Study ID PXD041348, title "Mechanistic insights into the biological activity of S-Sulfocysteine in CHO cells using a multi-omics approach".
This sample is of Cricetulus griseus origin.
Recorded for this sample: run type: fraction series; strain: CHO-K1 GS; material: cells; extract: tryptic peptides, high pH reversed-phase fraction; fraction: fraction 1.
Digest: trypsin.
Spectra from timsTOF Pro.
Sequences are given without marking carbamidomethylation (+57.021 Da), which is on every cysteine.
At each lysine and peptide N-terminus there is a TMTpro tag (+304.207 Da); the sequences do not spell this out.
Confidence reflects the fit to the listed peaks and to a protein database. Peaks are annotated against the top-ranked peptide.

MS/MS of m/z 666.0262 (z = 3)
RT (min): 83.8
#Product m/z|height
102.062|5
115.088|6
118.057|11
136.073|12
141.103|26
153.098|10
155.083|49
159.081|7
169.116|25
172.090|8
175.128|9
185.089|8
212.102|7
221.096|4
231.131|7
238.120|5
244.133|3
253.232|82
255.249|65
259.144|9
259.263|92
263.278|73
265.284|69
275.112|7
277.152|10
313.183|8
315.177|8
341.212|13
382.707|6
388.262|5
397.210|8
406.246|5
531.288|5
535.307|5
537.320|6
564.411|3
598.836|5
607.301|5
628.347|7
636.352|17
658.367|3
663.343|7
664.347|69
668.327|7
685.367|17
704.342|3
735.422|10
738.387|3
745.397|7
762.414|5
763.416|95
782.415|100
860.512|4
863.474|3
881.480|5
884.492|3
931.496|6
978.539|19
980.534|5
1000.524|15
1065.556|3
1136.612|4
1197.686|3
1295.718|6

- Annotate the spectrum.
  y5 = 531.288; y6 +P = 628.347; y7 +G = 685.367; y8 +P = 782.415; y9 +V = 881.480; y10 +P = 978.539; y11 +S = 1065.556; y12 +A = 1136.612; b2 +TE = 535.307; b3 +E = 664.347; b4 +V = 763.416; b6 +PA = 931.496; y2-17 = 259.144; y7-17 = 668.327; y8-18(2+) = 382.707; y9-18 = 863.474; y14-17(2+) = 658.367; b4-18 = 745.397; b7-18 = 1000.524; a3 = 636.352; a4 = 735.422; int GPG = 212.102; int EVPA = 397.210

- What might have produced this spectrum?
  TEEVPASPVPGPGTPTR 99%

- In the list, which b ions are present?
  b2, b3, b4 and b6.

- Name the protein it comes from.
  TBC1 domain family member 10B (H671_3g10919, A0A061I7K6), residues 111 to 127; the same sequence is also encoded elsewhere (other genes: 2).

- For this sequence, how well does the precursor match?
  Referenced to the computed m/z of 666.0272, the error is -1.5 ppm.

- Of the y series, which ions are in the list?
  y5, y6, y7, y8, y9, y10, y11 and y12.